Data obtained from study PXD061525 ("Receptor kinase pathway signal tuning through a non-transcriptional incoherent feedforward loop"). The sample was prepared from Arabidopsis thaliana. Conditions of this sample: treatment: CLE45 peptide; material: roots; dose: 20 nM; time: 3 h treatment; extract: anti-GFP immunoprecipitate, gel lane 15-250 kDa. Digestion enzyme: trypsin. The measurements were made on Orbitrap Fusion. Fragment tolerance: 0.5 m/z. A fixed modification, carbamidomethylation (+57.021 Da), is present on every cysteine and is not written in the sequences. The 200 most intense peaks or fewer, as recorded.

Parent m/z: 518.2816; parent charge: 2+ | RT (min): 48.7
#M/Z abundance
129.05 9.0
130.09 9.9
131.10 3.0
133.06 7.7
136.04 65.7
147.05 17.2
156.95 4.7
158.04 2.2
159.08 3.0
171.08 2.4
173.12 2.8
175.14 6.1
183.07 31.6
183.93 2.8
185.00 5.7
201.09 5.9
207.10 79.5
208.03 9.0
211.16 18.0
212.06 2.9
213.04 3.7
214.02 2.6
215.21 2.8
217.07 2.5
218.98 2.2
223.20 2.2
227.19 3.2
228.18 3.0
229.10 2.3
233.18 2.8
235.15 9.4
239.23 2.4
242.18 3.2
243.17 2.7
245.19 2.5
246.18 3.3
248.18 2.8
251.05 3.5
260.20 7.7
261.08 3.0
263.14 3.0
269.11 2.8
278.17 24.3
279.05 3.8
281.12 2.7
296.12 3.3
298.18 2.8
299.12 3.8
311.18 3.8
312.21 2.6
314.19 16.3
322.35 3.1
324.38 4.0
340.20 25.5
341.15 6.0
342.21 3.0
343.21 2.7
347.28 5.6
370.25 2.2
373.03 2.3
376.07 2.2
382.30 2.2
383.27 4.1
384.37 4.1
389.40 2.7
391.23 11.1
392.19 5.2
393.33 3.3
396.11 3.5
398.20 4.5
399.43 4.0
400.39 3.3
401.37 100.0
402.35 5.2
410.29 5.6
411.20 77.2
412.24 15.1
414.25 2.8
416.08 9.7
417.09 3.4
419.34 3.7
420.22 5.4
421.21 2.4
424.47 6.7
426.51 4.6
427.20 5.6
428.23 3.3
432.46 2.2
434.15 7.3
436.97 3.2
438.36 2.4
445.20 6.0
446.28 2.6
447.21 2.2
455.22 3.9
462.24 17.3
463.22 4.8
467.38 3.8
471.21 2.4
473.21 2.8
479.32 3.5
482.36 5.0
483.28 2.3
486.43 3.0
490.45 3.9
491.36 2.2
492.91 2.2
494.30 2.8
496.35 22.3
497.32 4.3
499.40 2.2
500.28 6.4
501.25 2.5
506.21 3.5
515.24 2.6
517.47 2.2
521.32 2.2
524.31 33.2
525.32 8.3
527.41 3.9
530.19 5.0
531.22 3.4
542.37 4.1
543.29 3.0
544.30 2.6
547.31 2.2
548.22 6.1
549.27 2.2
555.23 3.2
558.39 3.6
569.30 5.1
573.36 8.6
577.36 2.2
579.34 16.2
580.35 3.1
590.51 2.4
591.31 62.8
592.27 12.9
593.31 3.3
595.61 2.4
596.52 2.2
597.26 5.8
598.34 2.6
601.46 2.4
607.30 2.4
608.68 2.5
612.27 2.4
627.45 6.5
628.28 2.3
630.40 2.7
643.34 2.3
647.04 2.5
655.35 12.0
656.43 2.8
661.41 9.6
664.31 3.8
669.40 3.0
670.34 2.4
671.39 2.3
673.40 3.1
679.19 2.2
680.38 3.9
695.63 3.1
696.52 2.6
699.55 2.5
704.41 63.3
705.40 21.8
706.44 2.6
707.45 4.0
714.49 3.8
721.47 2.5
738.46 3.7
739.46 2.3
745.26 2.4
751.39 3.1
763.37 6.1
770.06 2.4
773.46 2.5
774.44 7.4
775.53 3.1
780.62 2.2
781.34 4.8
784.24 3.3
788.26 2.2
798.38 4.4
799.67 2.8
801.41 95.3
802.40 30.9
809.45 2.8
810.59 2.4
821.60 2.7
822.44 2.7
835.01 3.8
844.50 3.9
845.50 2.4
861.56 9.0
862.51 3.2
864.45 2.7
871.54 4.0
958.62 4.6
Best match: AYPLEAIMK
Match confidence: 0.99
Next best: none
Modified residues: none
Error: +1.5 ppm
Explained intensity: 43%
Cleavages seen: 7 of 8
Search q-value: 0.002
Protein: Radical SAM superfamily protein (At2g39670, F4IVY6)
Residues: 298-306
Precursor neutral mass: 1034.549 Da
Stretches of unproven order: A1-Y2
Assignments: [(147.05, "y1"), (278.17, "y2"), (391.23, "y3"), (462.24, "y4"), (591.31, "y5"), (704.41, "y6"), (801.41, "y7"), (401.37, "y7(2+)"), (235.15, "b2"), (129.05, "y1-H2O"), (130.09, "y1-NH3"), (573.36, "y5-H2O"), (217.07, "b2-H2O"), (314.19, "b3-H2O"), (207.10, "a2"), (136.04, "immonium Y"), (463.22, "y4+i"), (592.27, "y5+i"), (705.40, "y6+i"), (802.40, "y7+i")]